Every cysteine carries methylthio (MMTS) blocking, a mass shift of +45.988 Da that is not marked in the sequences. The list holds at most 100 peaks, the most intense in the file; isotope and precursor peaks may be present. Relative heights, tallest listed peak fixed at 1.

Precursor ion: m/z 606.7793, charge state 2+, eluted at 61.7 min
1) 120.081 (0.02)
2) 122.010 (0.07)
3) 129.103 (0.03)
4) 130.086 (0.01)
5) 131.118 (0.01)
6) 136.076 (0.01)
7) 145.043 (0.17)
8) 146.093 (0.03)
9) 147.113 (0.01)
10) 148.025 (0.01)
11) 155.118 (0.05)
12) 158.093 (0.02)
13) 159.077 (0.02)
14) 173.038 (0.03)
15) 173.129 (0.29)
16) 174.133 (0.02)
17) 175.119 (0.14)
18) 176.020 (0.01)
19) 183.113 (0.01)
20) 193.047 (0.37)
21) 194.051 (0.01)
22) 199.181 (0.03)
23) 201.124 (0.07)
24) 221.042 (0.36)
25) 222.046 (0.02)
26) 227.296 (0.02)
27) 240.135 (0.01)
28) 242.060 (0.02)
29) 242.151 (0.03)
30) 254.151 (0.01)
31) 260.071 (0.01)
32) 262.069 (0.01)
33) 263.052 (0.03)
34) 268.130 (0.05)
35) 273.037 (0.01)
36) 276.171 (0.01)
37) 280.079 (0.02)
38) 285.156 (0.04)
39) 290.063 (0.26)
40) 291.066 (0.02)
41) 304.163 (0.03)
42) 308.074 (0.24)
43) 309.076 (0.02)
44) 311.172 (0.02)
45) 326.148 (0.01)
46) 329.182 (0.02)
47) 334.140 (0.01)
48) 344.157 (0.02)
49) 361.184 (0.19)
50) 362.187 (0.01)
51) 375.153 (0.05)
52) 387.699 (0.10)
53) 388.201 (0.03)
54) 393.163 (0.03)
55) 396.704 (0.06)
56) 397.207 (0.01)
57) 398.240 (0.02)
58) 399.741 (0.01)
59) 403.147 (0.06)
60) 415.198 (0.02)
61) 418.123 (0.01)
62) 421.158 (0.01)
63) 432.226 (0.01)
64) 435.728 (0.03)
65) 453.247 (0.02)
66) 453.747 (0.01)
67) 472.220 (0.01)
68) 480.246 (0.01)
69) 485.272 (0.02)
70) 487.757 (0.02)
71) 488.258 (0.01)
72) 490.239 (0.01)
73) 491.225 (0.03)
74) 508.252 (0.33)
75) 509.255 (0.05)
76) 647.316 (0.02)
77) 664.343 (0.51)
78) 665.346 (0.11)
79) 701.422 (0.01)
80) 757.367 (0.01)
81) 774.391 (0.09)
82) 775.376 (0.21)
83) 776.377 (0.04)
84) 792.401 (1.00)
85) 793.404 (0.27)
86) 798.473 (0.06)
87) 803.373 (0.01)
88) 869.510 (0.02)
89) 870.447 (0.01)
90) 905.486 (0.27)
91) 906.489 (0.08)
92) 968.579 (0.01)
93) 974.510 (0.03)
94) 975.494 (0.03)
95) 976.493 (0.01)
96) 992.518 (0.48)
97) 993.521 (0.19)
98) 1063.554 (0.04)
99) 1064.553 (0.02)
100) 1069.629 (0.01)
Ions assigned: 792.401 -> y6; 664.343 -> y5; 992.518 -> y8; 193.047 -> a2; 221.042 -> b2; 508.252 -> y4; 173.129 -> internal-SI-CO; 793.404 -> y6 isotope; 905.486 -> y7; 290.063 -> b3-H2O; 308.074 -> b3; 775.376 -> y6-NH3; 993.521 -> y8 isotope; 361.184 -> y3; 175.119 -> y1; 665.346 -> y5 isotope; 387.699 -> y6-H2O++; 774.391 -> y6-H2O; 906.489 -> y7 isotope; 122.010 -> a1; 201.124 -> internal-SI; 403.147 -> b4-H2O; 396.704 -> y6++; 509.255 -> y4 isotope; 776.377 -> y6-NH3 isotope; 1063.554 -> y9; 285.156 -> internal-QK(fo); 242.151 -> internal-IQ; 975.494 -> y8-NH3; 388.201 -> y6-H2O++ isotope; 491.225 -> y4-NH3; 304.163 -> y2; 393.163 -> a4; 974.510 -> y8-H2O; 453.247 -> y7++; 485.272 -> internal-SIQK(fo); 280.079 -> a3; 329.182 -> internal-SIQ; 487.757 -> y8-H2O++; 647.316 -> y5-NH3; 174.133 -> internal-SI-CO isotope; 120.081 -> imm F; 158.093 -> y1-NH3; 344.157 -> y3-NH3; 291.066 -> b3-H2O isotope; 159.077 -> internal-AS; 222.046 -> b2 isotope; 398.240 -> internal-IQK(fo); 1064.553 -> y9 isotope; 311.172 -> internal-SIQ-H2O; 309.076 -> b3 isotope; 432.226 -> internal-QK(fo)F; 421.158 -> b4; 397.207 -> y6++ isotope; 362.187 -> y3 isotope; 194.051 -> a2 isotope; 488.258 -> y8-H2O++ isotope; 183.113 -> internal-SI-H2O; 334.140 -> internal-FGE; 453.747 -> y7++ isotope; 976.493 -> y8-NH3 isotope; 490.239 -> y4-H2O
Proposed peptides:
#1 CASIQK(fo)FGER (0.45)
#2 CASLQK(fo)FGER (0.45)

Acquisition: The sample was taken from Arabidopsis thaliana. Conditions of this sample: strain: Col-0; material: seedlings, 7-day-old; extract: streptavidin pull-down of biotinylated proteins, on-bead trypsin digest. Protease used: trypsin. The mass spectrometer used was Orbitrap Exploris 480, with HCD as the fragmentation method.